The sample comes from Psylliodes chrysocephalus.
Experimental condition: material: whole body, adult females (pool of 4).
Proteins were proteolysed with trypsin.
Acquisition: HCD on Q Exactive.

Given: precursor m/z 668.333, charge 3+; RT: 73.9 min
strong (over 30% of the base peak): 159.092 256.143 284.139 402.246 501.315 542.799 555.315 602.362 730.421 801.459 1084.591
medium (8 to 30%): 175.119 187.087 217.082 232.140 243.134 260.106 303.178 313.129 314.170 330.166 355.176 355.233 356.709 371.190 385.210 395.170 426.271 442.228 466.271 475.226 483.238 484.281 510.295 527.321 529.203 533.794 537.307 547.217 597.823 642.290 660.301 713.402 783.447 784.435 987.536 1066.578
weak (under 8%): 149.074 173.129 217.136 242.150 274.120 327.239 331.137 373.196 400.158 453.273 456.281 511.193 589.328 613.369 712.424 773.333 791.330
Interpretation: GSWSEIMQPWAQTVVAGR
Match probability: 0.99
Chemical formula: C89H135N25O26S | Calculated monoisotopic mass: 2001.9731 Da | Source protein: Acetyl-CoA carboxylase (PSYICH_LOCUS350, A0A9P0CJ11) | Organism: Psylliodes chrysocephalus | Precursor neutral mass: 2001.977 Da | Order not shown by the fragments: G1-W3, S4-E5, M7-Q8
Fragment ions:
159.09  immonium W
801.46  y8
1084.59  y10
402.25  y4
602.36  y6
730.42  y7
542.80  y10^2
501.32  y5
284.14  internal PW
256.14  internal PW-CO
303.18  y3
313.13  b3-H2O
597.82  y11-H2O^2
330.17  internal SEI
260.11  internal MQ
529.20  b5-H2O
987.54  y9
355.18  internal PWA
1066.58  y10-H2O
533.79  y10-H2O^2
483.24  internal QPWA
356.71  y7-H2O^2
232.14  y2
642.29  b6-H2O
217.08  internal SE
175.12  y1
660.30  b6
713.40  y7-NH3
783.45  y8-H2O
547.22  b5
243.13  internal EI
784.44  y8-NH3
274.12  internal SW
773.33  b7-H2O
400.16  b4-H2O
331.14  b3